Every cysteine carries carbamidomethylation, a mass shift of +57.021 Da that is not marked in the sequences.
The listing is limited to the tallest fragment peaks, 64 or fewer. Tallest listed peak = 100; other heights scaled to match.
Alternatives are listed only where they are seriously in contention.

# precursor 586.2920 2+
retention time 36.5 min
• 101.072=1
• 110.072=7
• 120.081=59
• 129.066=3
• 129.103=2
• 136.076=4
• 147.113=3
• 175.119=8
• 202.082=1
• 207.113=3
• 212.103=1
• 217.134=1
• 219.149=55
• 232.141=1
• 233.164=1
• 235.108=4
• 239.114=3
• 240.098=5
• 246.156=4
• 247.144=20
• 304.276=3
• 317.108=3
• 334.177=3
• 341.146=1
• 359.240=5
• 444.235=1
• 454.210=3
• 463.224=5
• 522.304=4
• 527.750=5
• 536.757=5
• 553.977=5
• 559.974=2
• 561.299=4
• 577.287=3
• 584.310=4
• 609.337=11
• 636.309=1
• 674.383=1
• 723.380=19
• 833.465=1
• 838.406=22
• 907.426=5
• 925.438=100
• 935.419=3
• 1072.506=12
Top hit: VFSN[+0.9840]NSYLAR
Reliability: 0.99
Alternative assignments: n/a
Modifications: deamidation on N4
Error: +2.1 ppm
Matched intensity: 86%
Cleavages seen: 9 of 9
From protein: Zinc finger protein 480 (ZNF480, Q8WV37)
Residues: 295-304
Fragment assignments:
mz,ion
175.119,y1 +R
246.156,y2 +A
359.240,y3 +L
522.304,y4 +Y
609.337,y5 +S
723.380,y6 +N
838.406,y7 +N[+0.9840]
925.438,y8 +S
463.224,y8 2+
1072.506,y9 +F
536.757,y9 2+
247.144,b2 +VF
334.177,b3 +S
907.426,y8-H2O
527.750,y9-H2O 2+
219.149,a2
577.287,precursor-H2O 2+
202.082,internal NS
207.113,internal FS-CO
235.108,internal FS
317.108,internal SN[+0.9840]N
120.081,imm. F
136.076,imm. Y

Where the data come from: The sample analysed here came from Homo sapiens. Sample conditions: strain: U2OS; material: cells; method: Q Exactive HF; fraction: F3. The peptides come from proteins digested with trypsin. The data were collected using HCD fragmentation.